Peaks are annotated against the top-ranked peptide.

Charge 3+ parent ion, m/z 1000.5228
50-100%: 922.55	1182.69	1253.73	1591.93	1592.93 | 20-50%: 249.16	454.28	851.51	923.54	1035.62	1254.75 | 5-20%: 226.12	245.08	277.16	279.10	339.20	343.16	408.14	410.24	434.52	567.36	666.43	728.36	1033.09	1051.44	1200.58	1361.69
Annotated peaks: y4 at 454.28 | y5 +I at 567.36 | y6 +V at 666.43 | y8 +NA at 851.51 | y9 +A at 922.55 | y10 +I at 1035.62 | y11 +F at 1182.69 | y12 +A at 1253.73 | y15 +PQL at 1591.93 | b2 +IY at 277.16 | b10 at 1051.44 | a2 at 249.16 | int(PQ) at 226.12 | int(DE) at 245.08 | int(YD) at 279.10 | int(PQL) at 339.20 | int(GGID) at 343.16 | int(YDE) at 408.14 | int(PQLA) at 410.24 | y15 isotope at 1592.93
Suggested sequence: IYDESSEIGGIDEPQLAFIANAVIHGLK
Probability: 0.90
PTMs: none | Molecular formula: C135H211N33O44 | Calculated mass: 2998.5288 Da | Mass error: +5.9 ppm | Source protein: MAP kinase kinase PBS2 (PBS2, P08018) | Location: 446-473 | Species: Saccharomyces cerevisiae | Neutral mass: 2998.547 Da

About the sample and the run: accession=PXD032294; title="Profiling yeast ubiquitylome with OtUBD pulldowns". This one is from Saccharomyces cerevisiae. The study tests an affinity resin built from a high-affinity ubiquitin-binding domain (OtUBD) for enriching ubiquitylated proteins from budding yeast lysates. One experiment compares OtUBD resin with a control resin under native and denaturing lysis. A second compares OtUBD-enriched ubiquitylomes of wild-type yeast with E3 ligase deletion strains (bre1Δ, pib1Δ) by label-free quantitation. Recorded for this sample: material: whole cell lysate, affinity pulldown eluate; medium: YPD; time: mid-exponential phase. The sample was digested using trypsin. What were the spectra measured on? Q Exactive.